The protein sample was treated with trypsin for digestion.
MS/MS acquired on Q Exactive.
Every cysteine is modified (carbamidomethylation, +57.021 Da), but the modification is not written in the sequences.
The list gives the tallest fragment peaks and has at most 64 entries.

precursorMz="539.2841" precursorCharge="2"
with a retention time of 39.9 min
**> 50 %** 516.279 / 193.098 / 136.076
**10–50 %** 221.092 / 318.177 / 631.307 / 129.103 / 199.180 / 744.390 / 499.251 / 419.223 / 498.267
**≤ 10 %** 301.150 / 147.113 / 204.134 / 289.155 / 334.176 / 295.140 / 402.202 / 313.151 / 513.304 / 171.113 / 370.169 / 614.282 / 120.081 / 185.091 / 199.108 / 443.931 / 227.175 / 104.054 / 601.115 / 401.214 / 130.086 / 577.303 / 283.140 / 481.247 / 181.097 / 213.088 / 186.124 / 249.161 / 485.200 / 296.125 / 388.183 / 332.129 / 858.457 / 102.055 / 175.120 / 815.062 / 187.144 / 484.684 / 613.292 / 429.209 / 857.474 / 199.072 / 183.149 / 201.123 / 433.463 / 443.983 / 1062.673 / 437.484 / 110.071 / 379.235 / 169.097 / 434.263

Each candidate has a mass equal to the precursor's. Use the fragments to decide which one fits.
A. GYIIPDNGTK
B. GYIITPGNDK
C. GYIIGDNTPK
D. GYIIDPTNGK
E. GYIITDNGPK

D, that is, GYIIDPTNGK. Matched b and y ions stand at 7 for A, 6 for B, 6 for C, 10 for D and 6 for E.

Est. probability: 99%
Ion assignments: 147.113 (y1); 204.134 (y2); 318.177 (y3); 419.223 (y4); 516.279 (y5); 631.307 (y6); 744.390 (y7); 857.474 (y8); 221.092 (b2); 334.176 (b3); 129.103 (y1-18); 130.086 (y1-17); 186.124 (y2-18); 301.150 (y3-17); 401.214 (y4-18); 402.202 (y4-17); 498.267 (y5-18); 499.251 (y5-17); 613.292 (y6-18); 614.282 (y6-17); 193.098 (a2); 171.113 (int(PT-28)); 181.097 (int(PT-18)); 185.091 (int(DP-28)); 199.108 (int(PT)); 199.180 (int(II-28)); 213.088 (int(DP)); 227.175 (int(II)); 295.140 (int(PTN-18)); 313.151 (int(PTN)); 136.076 (imm Y)